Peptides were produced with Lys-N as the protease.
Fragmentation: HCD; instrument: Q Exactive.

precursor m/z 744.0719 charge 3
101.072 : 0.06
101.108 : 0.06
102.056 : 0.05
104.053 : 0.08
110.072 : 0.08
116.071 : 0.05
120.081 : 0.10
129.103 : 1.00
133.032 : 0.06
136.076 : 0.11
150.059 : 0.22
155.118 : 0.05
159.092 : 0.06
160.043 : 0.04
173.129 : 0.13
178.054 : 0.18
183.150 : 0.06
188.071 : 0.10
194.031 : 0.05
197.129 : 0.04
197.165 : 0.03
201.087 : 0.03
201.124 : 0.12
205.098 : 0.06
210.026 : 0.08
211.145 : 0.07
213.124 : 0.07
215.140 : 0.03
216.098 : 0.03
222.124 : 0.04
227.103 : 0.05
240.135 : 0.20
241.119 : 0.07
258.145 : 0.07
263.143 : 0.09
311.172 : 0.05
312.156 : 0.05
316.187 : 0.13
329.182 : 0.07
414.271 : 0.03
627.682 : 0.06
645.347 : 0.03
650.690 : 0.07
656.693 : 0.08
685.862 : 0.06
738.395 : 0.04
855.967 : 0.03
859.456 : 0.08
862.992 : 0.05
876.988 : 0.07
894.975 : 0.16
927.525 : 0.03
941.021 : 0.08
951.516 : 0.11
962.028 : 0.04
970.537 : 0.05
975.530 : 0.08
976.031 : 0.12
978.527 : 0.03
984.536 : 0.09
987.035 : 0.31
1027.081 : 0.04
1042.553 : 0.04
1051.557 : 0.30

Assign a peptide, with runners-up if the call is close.
KEALAASTNRGRDLIGVQSLM
Estimated confidence: 0.99
Could also be: nothing close

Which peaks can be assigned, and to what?
987.04 y_19++
1051.56 y_20++
150.06 y_1
240.14 b_2-H2O
894.98 y_17++
173.13 internal SL-CO
976.03 b_19-NH3++
201.12 internal SL
951.52 y_18++
984.54 b_19++
263.14 y_2
941.02 b_18++
859.46 y_16++
104.05 immonium M
213.12 b_4-NH3++
258.15 b_2
241.12 b_2-NH3
329.18 b_3
876.99 b_17++
101.11 a_1
101.07 immonium Q
685.86 b_13++
311.17 b_3-H2O
312.16 b_3-NH3
102.06 immonium E
738.40 precursor-NH3+++
216.10 internal TN
978.53 y_19-NH3++
201.09 internal EA

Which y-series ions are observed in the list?
y1, y2, y16, y17, y18, y19 and y20.

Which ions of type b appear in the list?
b2, b3, b13, b17, b18 and b19.

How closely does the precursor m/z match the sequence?
Compared with the calculated m/z (744.0706), the error amounts to +1.8 ppm.

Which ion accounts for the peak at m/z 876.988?
The ion observed at m/z 876.988 is b_17++. It represents the first 17 residues (KEALAASTNRGRDLIGV), charge 2+.